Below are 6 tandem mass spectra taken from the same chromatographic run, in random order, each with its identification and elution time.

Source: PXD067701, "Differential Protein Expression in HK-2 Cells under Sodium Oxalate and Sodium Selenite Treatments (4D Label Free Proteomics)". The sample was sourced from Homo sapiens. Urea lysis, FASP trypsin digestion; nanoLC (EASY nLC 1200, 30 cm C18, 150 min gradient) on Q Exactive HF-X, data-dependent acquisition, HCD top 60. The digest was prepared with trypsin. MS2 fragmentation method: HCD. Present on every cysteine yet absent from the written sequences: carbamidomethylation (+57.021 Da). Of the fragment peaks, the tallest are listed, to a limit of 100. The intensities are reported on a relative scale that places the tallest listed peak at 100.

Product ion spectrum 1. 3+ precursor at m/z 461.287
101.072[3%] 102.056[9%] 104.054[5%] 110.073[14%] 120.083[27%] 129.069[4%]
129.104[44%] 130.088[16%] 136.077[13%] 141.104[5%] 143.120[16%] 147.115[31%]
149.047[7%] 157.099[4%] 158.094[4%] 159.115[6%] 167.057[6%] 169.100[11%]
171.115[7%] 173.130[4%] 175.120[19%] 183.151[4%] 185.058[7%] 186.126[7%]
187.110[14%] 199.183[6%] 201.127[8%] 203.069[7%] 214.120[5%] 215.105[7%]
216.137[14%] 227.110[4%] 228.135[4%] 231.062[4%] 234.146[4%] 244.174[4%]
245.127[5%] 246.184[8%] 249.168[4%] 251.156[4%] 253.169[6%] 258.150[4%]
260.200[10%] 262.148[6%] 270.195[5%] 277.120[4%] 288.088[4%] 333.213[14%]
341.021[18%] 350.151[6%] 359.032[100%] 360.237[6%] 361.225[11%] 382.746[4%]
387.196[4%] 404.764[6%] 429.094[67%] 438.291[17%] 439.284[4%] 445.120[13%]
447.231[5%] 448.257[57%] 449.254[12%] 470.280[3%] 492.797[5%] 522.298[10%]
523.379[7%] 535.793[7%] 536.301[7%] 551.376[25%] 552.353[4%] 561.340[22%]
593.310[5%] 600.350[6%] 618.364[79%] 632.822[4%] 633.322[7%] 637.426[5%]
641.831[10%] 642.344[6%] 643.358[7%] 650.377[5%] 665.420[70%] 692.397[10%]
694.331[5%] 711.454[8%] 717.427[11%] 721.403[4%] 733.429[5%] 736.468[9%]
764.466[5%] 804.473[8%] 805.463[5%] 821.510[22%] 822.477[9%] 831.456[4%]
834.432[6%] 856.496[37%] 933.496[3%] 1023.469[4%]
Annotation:
y1 +R: 175.120
y2 +S: 262.148
y3 +V: 361.225
y4 +S: 448.257
y5 +L: 561.340
y6 +G: 618.364
y7 +V: 717.427
y8 +N: 831.456
b2 +IR: 270.195
b4 +PA: 438.291
b5 +I: 551.376
b6 +N: 665.420
b6^2: 333.213
b7 +V: 764.466
b7^2: 382.746
b8 +G: 821.510
y1-NH3: 158.094
y2-NH3: 245.127
y6-H2O: 600.350
b2-NH3: 253.169
b8-NH3: 804.473
a5: 523.379
internal GLS: 258.150
Rank 1: IRPAINVGLSVSR (prob. 0.99)
Recorded at 37.6 min

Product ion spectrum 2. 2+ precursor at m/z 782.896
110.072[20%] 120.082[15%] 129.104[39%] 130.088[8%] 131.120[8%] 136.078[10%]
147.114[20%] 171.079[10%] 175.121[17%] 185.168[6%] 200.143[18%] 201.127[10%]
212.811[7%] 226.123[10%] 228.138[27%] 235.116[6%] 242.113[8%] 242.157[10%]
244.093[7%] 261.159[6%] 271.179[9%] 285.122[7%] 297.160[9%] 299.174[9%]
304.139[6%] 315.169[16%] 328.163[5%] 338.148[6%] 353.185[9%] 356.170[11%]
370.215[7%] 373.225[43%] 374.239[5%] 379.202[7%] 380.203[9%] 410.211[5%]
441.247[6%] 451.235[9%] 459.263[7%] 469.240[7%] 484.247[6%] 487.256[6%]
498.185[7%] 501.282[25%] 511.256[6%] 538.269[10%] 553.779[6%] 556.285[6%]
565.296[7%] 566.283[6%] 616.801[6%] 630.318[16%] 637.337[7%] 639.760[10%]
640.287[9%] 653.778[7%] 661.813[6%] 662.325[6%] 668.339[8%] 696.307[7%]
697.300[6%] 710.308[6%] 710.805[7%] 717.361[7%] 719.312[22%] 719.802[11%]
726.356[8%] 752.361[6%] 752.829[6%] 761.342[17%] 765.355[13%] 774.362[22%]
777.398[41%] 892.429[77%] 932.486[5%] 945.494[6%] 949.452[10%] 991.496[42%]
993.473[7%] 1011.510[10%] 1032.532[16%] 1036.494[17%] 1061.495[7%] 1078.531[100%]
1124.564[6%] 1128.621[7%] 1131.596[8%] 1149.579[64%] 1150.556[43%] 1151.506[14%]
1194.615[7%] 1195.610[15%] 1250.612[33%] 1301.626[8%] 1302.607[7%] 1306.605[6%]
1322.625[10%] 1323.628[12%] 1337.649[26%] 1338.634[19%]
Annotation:
y1 +R: 175.121
y3 +PT: 373.225
y4 +Q: 501.282
y5 +E: 630.318
y6 +F: 777.398
y7 +D: 892.429
y8 +V: 991.496
y9 +S: 1078.531
y10 +A: 1149.579
y11 +T: 1250.612
y12 +S: 1337.649
b3 +GGI: 228.138
b4 +S: 315.169
b6 +TA: 487.256
y9-NH3: 1061.495
y10-H2O^2: 566.283
y11-H2O^2: 616.801
y13-NH3^2: 717.361
b4-H2O: 297.160
b6-H2O: 469.240
b7-H2O: 556.285
a3: 200.143
a6: 459.263
internal IS: 201.127
internal QP: 226.123
imm(F): 120.082
Rank 1: GGISTASVDFEQPTR (prob. 0.99)
Recorded at 33.7 min

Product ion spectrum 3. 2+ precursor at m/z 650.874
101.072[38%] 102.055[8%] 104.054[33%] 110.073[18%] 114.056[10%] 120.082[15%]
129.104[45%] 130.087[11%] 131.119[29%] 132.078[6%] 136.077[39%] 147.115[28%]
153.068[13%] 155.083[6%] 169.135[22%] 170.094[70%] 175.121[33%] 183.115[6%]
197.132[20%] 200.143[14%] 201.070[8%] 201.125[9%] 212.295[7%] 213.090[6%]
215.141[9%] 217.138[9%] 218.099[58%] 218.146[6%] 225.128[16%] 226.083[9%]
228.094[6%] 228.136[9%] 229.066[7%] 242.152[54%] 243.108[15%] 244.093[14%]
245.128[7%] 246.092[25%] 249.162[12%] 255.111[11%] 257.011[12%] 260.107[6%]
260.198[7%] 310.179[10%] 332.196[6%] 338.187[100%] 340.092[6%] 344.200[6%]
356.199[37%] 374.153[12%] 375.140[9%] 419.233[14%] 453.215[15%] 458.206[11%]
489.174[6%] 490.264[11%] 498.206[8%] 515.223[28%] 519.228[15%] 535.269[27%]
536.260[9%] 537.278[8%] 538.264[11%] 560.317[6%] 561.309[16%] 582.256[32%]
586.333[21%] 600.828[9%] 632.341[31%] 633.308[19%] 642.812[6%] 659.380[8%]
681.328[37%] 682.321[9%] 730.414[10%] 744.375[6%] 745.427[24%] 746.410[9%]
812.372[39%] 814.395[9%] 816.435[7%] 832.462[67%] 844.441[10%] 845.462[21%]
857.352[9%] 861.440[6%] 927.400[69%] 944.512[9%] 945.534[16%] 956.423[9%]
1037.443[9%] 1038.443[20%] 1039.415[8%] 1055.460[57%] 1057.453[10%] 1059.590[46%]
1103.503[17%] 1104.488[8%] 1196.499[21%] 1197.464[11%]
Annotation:
y1 +K: 147.115
y4 +GGA: 332.196
y5 +S: 419.233
y6 +A: 490.264
y7 +A: 561.309
y8 +A: 632.341
y9 +L: 745.427
y10 +S: 832.462
y11 +I: 945.534
y12 +N: 1059.590
b2 +LQ: 242.152
b3 +N: 356.199
y1-H2O: 129.104
y1-NH3: 130.087
y2-H2O: 200.143
y2-NH3: 201.125
b2-NH3: 225.128
b3-H2O: 338.187
imm(Q): 101.072
Rank 1: LQNISLAAASGGAK (prob. 0.99)
Recorded at 27.3 min

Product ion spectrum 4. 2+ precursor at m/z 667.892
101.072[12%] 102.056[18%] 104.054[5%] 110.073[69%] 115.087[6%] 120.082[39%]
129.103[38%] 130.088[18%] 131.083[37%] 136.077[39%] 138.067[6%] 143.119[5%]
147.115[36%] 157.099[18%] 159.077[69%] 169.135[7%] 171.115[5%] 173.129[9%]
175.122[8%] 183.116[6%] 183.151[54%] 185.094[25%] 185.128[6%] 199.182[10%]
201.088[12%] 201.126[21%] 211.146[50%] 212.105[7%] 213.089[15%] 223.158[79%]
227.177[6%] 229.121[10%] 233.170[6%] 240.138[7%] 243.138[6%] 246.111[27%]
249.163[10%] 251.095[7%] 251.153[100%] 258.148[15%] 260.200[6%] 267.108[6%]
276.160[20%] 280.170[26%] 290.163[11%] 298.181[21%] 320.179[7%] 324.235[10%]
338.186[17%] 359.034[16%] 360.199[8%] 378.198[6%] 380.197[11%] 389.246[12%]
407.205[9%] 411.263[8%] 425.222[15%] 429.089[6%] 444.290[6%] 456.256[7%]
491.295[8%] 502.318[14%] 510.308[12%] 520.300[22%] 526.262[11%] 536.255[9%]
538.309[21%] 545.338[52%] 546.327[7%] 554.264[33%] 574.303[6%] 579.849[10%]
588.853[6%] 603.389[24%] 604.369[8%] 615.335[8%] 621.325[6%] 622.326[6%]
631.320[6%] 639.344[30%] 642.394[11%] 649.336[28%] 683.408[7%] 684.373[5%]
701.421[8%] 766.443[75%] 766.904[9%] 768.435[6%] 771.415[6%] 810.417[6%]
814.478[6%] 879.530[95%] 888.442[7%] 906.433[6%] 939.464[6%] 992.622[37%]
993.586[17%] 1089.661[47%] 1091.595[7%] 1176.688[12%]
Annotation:
y1 +K: 147.115
y2 +E: 276.160
y3 +I: 389.246
y4 +L: 502.318
y5 +T: 603.389
y6 +Y: 766.443
y7 +L: 879.530
y8 +L: 992.622
y9 +P: 1089.661
y9^2: 545.338
y10 +S: 1176.688
y10^2: 588.853
b2 +SA: 159.077
b3 +S: 246.111
b5 +PL: 456.256
y1-H2O: 129.103
y1-NH3: 130.088
y2-H2O: 258.148
y10-H2O^2: 579.849
a2: 131.083
internal SPL-H2O: 280.170
internal SPL: 298.181
internal SPLL: 411.263
internal LLYT: 491.295
imm(E): 102.056
imm(Y): 136.077
Rank 1: SASPLLYTLIEK (prob. 0.99)
Recorded at 95.4 min

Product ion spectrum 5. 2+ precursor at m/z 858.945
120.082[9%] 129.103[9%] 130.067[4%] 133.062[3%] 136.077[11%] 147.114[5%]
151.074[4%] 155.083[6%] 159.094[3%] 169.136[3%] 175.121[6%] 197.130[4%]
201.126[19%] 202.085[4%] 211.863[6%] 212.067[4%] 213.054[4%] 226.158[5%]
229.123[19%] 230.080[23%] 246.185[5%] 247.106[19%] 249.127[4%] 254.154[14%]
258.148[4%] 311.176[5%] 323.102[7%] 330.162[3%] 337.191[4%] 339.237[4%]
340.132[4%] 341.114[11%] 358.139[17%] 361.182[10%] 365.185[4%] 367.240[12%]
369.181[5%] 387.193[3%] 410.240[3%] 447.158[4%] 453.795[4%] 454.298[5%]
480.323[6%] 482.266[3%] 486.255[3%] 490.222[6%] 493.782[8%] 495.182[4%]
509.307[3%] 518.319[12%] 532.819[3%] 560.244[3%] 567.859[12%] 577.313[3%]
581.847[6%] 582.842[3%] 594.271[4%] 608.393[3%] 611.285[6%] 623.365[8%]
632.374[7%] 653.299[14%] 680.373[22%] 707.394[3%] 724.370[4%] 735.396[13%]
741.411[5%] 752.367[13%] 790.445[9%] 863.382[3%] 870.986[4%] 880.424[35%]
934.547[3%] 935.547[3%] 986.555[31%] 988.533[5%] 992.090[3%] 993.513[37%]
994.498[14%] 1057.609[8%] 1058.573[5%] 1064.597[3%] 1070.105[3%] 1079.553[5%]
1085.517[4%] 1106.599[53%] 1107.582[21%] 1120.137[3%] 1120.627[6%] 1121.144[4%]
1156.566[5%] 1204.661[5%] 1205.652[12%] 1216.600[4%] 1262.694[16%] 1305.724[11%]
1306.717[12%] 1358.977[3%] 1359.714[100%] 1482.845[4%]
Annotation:
y1 +R: 175.121
y3 +GE: 361.182
y4 +E: 490.222
y5 +Y: 653.299
y6 +V: 752.367
y7 +Q: 880.424
y8 +I: 993.513
y9 +L: 1106.599
y10 +V: 1205.652
y11 +G: 1262.694
y12 +P: 1359.714
y12^2: 680.373
b2 +DN: 230.080
b3 +Q: 358.139
b6 +PGV: 611.285
b7 +L: 724.370
b10 +IQV: 1064.597
y7-NH3: 863.382
y13-H2O^2: 735.396
b2-H2O: 212.067
b2-NH3: 213.054
b3-H2O: 340.132
b3-NH3: 341.114
b5-NH3: 495.182
a2: 202.085
internal PG: 155.083
internal PGV: 254.154
internal PGVL: 367.240
internal PGVLI: 480.323
imm(Y): 136.077
Rank 1: DNQPGVLIQVYEGER (prob. 0.99)
Recorded at 66.6 min

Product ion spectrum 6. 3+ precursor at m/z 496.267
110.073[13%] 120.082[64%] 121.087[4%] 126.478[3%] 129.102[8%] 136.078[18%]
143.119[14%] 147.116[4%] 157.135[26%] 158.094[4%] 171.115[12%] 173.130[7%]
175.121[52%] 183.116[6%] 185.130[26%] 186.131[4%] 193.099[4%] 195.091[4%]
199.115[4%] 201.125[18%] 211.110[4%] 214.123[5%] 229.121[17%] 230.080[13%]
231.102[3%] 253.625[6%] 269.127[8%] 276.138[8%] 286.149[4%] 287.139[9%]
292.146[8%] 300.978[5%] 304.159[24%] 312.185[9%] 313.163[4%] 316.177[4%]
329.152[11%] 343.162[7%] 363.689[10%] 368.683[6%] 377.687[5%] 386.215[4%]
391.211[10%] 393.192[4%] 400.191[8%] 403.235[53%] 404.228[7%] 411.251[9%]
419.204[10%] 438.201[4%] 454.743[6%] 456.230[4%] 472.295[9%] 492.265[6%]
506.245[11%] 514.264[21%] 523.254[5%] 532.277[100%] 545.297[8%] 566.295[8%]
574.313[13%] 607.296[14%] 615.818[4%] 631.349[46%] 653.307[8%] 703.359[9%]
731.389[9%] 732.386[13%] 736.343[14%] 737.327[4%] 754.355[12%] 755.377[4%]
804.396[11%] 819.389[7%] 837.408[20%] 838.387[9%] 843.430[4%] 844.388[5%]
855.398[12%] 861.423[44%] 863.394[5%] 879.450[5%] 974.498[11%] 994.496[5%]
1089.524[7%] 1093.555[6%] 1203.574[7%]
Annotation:
y1 +R: 175.121
y3 +VH: 411.251
y4 +Y: 574.313
y5 +E: 703.359
y6 +T: 804.396
y7 +G: 861.423
y8 +L: 974.498
y9 +D: 1089.524
y10 +N: 1203.574
b2 +IA: 185.130
y1-NH3: 158.094
y7-NH3: 844.388
a2: 157.135
internal NDL: 343.162
imm(H): 110.073
imm(Y): 136.078
Rank 1: IAVNDLGTEYVHR (prob. 0.99)
Recorded at 29.9 min